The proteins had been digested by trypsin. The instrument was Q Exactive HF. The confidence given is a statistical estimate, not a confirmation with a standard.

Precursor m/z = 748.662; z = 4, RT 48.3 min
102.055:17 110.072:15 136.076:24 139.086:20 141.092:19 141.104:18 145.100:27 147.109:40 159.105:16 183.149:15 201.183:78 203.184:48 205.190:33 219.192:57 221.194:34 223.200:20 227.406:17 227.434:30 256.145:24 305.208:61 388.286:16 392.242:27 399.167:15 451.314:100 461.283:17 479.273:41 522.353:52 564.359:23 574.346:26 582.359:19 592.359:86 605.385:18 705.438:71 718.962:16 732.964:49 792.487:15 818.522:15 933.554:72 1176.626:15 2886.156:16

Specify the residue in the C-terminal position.
Lysine, symbol K.

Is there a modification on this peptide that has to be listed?
Yes. To be listed: an iTRAQ 8-plex tag on the N-terminus, an iTRAQ 8-plex tag on K8, oxidation on M16 and an iTRAQ 8-plex tag on K18.

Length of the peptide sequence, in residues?
Length: 18 residues.

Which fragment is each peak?
451.314 y1 +K[iTRAQ8plex]
522.353 y2 +A
392.242 b1 +[iTRAQ8plex]-S
479.273 b2 +S
592.359 b3 +I
705.438 b4 +L
818.522 b5 +L
933.554 b6 +D
732.964 b8++ +VK[iTRAQ8plex]
605.385 y3-CH4SO
574.346 b3-H2O
564.359 a3
102.055 imm(E)
305.208 tag ion

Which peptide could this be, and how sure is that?
[iTRAQ8plex]-SSILLDVK[iTRAQ8plex]PWDDETDM[Oxidation]AK[iTRAQ8plex] 90%